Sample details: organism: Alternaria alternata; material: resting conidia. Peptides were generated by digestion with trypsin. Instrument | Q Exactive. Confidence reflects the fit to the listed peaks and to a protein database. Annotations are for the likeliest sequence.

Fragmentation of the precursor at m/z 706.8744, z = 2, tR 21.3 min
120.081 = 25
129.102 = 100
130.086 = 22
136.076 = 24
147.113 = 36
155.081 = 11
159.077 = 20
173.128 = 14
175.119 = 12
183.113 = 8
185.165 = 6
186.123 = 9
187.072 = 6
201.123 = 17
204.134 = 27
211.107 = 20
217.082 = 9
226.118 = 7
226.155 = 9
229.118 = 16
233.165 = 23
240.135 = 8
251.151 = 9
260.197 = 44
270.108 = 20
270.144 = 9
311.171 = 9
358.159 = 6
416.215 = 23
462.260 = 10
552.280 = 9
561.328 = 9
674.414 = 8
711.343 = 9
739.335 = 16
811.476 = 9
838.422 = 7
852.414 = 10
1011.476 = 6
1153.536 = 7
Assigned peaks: 147.113 = y1, 260.197 = y2, 462.260 = y4, 561.328 = y5, 674.414 = y6, 811.476 = y7, 201.123 = b2, 739.335 = b7, 852.414 = b8, 1153.536 = b11, 129.102 = y1-H2O, 130.086 = y1-NH3, 183.113 = b2-H2O, 270.144 = b3-H2O, 173.128 = a2, 711.343 = a7
Ranking:
1. LSSEGQHLVSDLK	99%
Modified residues: none | Molecular formula: C60H101N17O22 | Monoisotopic mass: 1411.7307 Da | Explained intensity: 50% | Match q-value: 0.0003 | Source protein: Uncharacterized protein (AA0117_g10769, A0A177DVY5) | Measured neutral mass: 1411.734 Da | Residues whose order the peaks leave open: L1-S2, S3-Q6, S10-D11